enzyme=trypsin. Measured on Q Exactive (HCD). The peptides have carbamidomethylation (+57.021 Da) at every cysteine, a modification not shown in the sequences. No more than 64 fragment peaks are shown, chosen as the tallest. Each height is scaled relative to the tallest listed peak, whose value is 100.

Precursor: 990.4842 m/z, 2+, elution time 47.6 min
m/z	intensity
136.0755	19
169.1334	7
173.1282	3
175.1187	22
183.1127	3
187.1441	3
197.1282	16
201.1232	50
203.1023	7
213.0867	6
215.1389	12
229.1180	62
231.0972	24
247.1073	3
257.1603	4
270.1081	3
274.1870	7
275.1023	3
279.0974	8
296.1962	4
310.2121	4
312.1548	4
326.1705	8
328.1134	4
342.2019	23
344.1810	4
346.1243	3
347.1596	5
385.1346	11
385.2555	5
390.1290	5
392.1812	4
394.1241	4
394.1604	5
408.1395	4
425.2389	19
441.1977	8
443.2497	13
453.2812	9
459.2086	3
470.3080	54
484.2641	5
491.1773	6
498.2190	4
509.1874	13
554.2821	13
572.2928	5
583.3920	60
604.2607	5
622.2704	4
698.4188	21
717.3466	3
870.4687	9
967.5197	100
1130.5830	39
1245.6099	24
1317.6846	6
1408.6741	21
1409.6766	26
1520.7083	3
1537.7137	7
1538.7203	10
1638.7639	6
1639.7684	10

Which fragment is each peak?
136.0755: imm Y, 169.1334: internal-PV-CO, 175.1187: y1, 187.1441: internal-LT-CO, 197.1282: internal-PV, 201.1232: a2, 203.1023: internal-TE-CO, 213.0867: internal-TE-H2O, 215.1389: internal-LT, 229.1180: b2, 231.0972: internal-TE, 257.1603: y2-NH3, 270.1081: internal-PGD, 274.1870: y2, 279.0974: internal-YD, 296.1962: internal-PVV, 310.2121: internal-IPV, 326.1705: internal-DIP, 342.2019: b3, 344.1810: internal-LTE, 385.1346: internal-PGDD, 390.1290: internal-EYD-H2O, 394.1604: internal-TEY, 408.1395: internal-EYD, 425.2389: b4-H2O, 441.1977: internal-DDIP, 443.2497: b4, 453.2812: y4-NH3, 470.3080: y4, 484.2641: y9++, 498.2190: internal-PGDDI, 509.1874: internal-TEYD, 554.2821: b5-H2O, 572.2928: b5, 583.3920: y5, 698.4188: y6, 717.3466: b6-H2O, 870.4687: y8, 967.5197: y9, 1130.5830: y10, 1245.6099: y11, 1408.6741: y12, 1409.6766: y12 13C, 1537.7137: y13, 1538.7203: y13 13C, 1638.7639: y14, 1639.7684: y14 13C

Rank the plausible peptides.
DLLTEYDYPGDDIPVVR (99%)

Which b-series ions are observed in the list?
b2, b3, b4 and b5.

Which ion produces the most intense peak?
m/z 967.5197 is due to y9, that is, the last 9 residues (PGDDIPVVR), charge 1+.

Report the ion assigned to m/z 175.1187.
The peak at m/z 175.1187 belongs to y1, i.e. the last residue (R), charge 1+.